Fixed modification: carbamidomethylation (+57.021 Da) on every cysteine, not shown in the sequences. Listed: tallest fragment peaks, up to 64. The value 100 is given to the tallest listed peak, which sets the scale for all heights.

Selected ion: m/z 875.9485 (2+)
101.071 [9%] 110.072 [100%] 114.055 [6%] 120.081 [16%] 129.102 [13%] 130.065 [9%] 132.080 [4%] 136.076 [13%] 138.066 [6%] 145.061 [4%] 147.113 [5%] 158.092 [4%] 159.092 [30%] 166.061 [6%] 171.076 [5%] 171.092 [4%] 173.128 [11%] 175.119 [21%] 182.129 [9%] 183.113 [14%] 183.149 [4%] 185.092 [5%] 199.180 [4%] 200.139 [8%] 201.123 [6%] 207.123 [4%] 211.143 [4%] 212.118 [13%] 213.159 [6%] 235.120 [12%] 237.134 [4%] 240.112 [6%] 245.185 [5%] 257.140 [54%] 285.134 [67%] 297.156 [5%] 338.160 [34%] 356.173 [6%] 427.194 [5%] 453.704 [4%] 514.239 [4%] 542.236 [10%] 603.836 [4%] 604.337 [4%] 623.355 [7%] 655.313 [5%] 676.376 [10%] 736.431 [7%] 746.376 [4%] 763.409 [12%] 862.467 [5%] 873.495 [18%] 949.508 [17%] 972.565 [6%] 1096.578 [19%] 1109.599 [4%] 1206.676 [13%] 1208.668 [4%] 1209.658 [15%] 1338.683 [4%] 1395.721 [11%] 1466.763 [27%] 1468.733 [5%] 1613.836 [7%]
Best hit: HFAGELFSVSPYLQR [0.99]
Mods: none; Matched intensity: 62%; Cleavages seen: 10 of 14; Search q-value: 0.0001; From protein: Phosphatidylserine decarboxylase proenzyme 1, mitochondrial (PSD1, Q1K800); Residues: 372-386
Annotation: 101.071 (imm. Q), 110.072 (imm. H), 120.081 (imm. F), 136.076 (imm. Y), 158.092 (y1-NH3), 175.119 (y1), 185.092 (SP internal), 257.140 (a2), 285.134 (b2), 338.160 (b3-H2O), 356.173 (b3), 514.239 (a5), 542.236 (b5), 655.313 (b6), 676.376 (y5), 746.376 (y6-NH3), 763.409 (y6), 862.467 (y7), 949.508 (y8), 1096.578 (y9), 1209.658 (y10), 1395.721 (y12), 1466.763 (y13), 1613.836 (y14)

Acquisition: Material from Neurospora crassa was analysed. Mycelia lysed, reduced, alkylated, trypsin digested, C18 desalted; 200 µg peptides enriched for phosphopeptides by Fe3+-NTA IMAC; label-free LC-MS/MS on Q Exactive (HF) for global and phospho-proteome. Conditions of this sample: strain: FGSC 2489; genotype: wild type; medium: Vogel's salts, pre-grown on 2% sucrose; treatment: glucomannodextrins; dose: 2 mM; time: 2 minute. Digestion was done with trypsin.